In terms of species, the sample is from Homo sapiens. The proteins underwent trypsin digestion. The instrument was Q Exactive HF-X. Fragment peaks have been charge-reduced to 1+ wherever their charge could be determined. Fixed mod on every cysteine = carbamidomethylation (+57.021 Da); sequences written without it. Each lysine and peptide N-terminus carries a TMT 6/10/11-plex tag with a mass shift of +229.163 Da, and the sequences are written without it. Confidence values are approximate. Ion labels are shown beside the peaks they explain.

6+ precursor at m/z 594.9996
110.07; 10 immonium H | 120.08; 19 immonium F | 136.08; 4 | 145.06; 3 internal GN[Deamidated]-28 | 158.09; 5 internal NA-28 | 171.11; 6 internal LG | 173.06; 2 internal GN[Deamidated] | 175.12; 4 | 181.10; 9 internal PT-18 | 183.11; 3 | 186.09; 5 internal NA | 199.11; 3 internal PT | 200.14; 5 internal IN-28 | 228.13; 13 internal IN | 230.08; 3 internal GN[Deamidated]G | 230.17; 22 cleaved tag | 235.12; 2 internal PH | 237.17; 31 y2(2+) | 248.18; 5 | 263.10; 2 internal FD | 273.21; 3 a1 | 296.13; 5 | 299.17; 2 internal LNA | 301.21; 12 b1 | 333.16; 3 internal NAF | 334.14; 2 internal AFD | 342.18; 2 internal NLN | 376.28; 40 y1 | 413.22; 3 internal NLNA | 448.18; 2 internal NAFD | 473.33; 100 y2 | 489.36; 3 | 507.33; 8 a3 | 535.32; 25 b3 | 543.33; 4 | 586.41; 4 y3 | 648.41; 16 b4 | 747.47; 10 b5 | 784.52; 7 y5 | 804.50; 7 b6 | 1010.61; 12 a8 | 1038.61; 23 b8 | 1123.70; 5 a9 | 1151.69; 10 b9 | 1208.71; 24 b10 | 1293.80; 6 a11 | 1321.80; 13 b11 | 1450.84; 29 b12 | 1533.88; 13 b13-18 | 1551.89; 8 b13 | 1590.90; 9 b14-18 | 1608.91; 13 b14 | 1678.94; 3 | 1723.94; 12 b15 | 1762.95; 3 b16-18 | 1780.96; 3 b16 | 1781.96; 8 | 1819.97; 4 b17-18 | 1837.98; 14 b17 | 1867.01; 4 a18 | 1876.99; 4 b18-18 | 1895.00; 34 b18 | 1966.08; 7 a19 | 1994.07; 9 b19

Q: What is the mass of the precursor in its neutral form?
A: 3563.954 Da, where the mass equals 6 times (m/z − 1.00728).

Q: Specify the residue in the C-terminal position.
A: K = lysine.

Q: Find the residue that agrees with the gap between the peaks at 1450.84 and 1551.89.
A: The separation is 101.05, consistent with threonine (T) at residue mass 101.05.

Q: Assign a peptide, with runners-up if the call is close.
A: APHLVGPHLGLETGN[Deamidated]GGGVINLNAFDPTLPK [fairly high, 95%]

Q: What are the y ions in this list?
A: y1, y2, y3 and y5.

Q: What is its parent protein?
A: Oxaloacetate tautomerase FAHD2B, mitochondrial (FAHD2B, Q6P2I3), residues 34 to 64 (other genes whose proteins hold it: 1).

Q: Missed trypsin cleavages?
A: Zero missed sites.